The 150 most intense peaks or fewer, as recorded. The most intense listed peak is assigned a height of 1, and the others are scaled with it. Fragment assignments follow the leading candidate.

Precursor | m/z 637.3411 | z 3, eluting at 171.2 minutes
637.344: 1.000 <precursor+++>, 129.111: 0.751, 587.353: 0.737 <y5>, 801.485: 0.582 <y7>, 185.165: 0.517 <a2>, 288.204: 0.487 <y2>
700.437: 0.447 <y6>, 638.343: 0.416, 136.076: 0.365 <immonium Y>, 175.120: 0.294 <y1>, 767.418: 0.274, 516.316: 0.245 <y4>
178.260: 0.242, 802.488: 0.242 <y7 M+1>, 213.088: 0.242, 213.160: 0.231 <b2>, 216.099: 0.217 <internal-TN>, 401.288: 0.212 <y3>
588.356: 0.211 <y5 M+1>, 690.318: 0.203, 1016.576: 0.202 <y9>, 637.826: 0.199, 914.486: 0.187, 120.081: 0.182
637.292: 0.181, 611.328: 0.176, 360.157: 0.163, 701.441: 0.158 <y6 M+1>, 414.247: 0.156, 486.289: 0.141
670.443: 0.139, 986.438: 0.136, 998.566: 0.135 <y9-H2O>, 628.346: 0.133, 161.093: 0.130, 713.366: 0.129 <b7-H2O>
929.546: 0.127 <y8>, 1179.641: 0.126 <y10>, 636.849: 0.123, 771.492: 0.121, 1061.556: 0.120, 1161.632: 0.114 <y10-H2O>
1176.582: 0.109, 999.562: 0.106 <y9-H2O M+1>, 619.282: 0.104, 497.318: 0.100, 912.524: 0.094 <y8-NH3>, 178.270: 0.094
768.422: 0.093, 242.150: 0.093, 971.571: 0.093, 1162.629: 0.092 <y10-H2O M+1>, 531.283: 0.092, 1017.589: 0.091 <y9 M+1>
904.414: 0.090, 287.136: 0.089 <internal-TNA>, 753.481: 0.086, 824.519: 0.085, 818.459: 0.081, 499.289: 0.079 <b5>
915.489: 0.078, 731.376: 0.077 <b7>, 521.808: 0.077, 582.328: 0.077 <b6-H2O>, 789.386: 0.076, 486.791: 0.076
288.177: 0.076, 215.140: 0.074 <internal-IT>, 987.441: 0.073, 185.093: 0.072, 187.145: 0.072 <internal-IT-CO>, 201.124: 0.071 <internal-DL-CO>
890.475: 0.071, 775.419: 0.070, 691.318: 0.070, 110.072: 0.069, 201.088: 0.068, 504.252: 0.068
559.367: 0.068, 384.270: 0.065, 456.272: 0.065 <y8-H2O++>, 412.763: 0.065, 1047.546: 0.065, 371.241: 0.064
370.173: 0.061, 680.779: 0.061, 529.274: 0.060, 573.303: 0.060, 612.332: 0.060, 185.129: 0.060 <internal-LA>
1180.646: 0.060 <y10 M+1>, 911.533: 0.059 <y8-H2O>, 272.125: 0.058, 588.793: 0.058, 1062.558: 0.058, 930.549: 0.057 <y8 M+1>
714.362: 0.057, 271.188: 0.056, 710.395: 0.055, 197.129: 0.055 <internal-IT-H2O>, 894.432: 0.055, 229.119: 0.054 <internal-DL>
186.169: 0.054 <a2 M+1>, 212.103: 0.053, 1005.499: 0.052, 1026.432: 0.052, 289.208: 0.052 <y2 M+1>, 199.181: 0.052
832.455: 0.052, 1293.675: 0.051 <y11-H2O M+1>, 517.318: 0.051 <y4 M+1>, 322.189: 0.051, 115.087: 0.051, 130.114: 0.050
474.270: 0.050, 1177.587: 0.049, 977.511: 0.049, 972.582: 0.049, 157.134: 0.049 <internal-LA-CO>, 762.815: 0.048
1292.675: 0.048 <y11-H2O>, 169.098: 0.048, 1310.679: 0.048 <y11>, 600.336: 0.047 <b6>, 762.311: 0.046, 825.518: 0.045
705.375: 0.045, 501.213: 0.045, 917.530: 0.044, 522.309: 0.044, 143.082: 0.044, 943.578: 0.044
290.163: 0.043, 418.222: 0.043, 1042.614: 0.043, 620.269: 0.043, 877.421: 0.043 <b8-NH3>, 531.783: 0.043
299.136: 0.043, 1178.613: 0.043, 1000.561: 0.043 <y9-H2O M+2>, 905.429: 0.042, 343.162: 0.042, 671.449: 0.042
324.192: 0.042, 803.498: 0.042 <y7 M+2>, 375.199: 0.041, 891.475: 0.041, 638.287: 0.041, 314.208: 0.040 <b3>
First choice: VITNATMYSQTLADLLR
P(correct): 99%
Modified residues: none; Molecular formula: C83H140N22O27S; Calculated monoisotopic mass: 1908.9979 Da; Share of listed intensity explained: 49%; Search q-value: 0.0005; Protein match: Beta-D-1,6 glucosyltransferase protein (RHE_CH01520, Q2KA13); Protein positions: 532-548; Organism: Rhizobium etli; Measured neutral mass: 1909.001 Da; Stretches of unproven order: V1-I2, N4-A5

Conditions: Sample: Rhizobium etli CFN 42. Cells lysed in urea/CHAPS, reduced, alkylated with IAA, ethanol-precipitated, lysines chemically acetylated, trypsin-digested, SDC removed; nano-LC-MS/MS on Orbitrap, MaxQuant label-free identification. Conditions of this sample: strain: CFN42; material: free-living cells; setting: free-living culture; time: 6 h growth; medium: minimal medium with ammonium chloride and succinate. The protease used was trypsin. For these measurements the instrument was LTQ and fragmentation was done by HCD.